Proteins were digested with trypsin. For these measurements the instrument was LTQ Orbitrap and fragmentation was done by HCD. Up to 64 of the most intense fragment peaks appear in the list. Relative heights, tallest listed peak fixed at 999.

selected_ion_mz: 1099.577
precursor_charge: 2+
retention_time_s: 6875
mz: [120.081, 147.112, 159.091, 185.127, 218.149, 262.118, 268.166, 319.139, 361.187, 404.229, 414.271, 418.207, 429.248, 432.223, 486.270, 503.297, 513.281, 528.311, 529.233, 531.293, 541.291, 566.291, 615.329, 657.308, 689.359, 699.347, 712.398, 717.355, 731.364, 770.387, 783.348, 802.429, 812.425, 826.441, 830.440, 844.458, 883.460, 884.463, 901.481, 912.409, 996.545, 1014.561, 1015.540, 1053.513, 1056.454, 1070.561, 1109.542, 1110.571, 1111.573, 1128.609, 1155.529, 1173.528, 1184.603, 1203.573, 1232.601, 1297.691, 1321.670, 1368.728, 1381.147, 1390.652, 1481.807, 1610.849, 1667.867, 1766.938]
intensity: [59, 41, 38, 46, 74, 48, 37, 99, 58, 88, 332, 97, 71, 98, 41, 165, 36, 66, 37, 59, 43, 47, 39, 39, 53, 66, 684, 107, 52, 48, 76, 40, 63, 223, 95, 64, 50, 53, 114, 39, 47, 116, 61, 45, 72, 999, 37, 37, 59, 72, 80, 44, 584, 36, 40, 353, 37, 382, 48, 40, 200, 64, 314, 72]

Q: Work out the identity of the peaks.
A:
147.112,y1 +K
218.149,y2 +A
414.271,y4 +PV
528.311,y5 +N
712.398,y7 +PS
826.441,y8 +N
1070.561,y10 +PF
1184.603,y11 +N
1297.691,y12 +L
1368.728,y13 +A
1481.807,y14 +L
1610.849,y15 +E
1667.867,y16 +G
1766.938,y17 +V
432.223,b5
531.293,b6 +V
717.355,b8 +GE
830.440,b9 +L
901.481,b10 +A
1014.561,b11 +L
1128.609,b12 +N
513.281,b6-H2O
699.347,b8-H2O
812.425,b9-H2O
883.460,b10-H2O
996.545,b11-H2O
1111.573,b12-NH3
404.229,a5
503.297,a6
689.359,a8
185.127,int(LA)
262.118,int(FN)
268.166,int(PVA)
361.187,int(GGFV)
566.291,int(PSNPVA)
120.081,immonium F
884.463,b10-H2O M+1

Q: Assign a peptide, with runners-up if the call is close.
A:
1) GIGGFVGELALNPFNPSNPVAK (prob. 0.90)